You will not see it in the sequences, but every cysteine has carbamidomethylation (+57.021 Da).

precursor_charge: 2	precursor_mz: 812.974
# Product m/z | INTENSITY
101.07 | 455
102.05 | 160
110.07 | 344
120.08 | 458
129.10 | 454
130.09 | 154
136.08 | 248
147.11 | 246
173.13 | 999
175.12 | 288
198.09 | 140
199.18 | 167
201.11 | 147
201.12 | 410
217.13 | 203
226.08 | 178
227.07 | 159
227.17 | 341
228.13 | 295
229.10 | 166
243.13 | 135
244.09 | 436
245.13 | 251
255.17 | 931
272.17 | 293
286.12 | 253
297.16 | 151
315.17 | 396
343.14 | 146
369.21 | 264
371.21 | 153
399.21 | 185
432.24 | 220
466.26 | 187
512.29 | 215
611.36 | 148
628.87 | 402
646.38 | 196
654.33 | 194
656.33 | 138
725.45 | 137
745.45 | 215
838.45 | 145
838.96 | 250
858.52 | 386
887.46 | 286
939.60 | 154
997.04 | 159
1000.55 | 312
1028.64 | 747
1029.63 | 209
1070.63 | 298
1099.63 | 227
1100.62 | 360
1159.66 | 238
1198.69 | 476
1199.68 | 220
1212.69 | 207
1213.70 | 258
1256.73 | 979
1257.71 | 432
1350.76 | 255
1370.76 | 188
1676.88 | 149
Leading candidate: [+27.9949]-IINPMGLLVEELKK
Certainty: 0.85
Mods: formylation on the N-terminus | Formula: C74H129N17O21S | Calculated mass: 1623.9270 Da | Intensity explained: 39% | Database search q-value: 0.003 | Protein match: Large ribosomal subunit protein mL44 (MRPL44, Q9H9J2) | Species: Homo sapiens
Assignments: 147.11: y1 | 646.38: y5 | 745.45: y6 | 858.52: y7 | 1028.64: y9 | 1159.66: y10 | 1256.73: y11 | 628.87: y11^2+ | 1370.76: y12 | 255.17: b2 | 369.21: b3 | 466.26: b4 | 654.33: b6 | 129.10: y1-H2O | 130.09: y1-NH3 | 227.17: a2 | 286.12: int. PMG | 343.14: int. NPM | 399.21: int. PMGL | 512.29: int. PMGLL | 611.36: int. PMGLLV | 102.05: E immonium

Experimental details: Sample origin: Homo sapiens. Sample details: strain: VCaP; material: prostate cancer cell line. The peptides come from proteins digested with trypsin. Instrument: Q Exactive Plus; fragmentation: HCD.